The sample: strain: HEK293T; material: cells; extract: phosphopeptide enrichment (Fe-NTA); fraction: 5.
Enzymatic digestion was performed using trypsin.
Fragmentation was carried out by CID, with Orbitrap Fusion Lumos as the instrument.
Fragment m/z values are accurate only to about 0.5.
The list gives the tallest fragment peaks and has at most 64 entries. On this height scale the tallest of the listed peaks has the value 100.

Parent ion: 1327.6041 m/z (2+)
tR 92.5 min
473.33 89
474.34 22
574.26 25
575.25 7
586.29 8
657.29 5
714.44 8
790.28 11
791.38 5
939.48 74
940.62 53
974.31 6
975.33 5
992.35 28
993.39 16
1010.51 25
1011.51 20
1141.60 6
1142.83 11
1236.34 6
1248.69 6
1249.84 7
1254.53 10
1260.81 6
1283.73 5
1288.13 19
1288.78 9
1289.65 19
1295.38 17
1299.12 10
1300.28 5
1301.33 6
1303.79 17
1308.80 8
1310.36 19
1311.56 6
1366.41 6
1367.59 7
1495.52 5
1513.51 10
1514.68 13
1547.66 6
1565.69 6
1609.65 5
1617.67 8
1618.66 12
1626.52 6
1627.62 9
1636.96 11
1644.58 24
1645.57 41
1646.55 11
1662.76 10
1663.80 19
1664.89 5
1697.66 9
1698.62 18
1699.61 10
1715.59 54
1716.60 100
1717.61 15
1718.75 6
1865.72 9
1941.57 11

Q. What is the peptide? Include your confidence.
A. (+229.16)-DNDSESDY(+79.97)MFMAPGAGAIPK(+229.16)
Confidence: 95%

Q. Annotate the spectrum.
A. 473.33 = y2, 474.34 = y2 isotope, 574.26 = b3, 575.25 = b3 isotope, 586.29 = y3, 657.29 = y4, 714.44 = y5, 790.28 = b5, 791.38 = b5 isotope, 939.48 = y8, 940.62 = y8 isotope, 974.31 = b7-H2O, 992.35 = b7, 993.39 = b7 isotope, 1010.51 = y9, 1011.51 = y9 isotope, 1141.60 = y10, 1288.78 = y11, 1366.41 = b9, 1495.52 = b10-H2O, 1513.51 = b10, 1626.52 = b11-H2O, 1627.62 = b11-NH3, 1644.58 = b11, 1662.76 = y13, 1697.66 = b12-H2O, 1698.62 = b12-NH3, 1699.61 = b12-NH3 isotope, 1715.59 = b12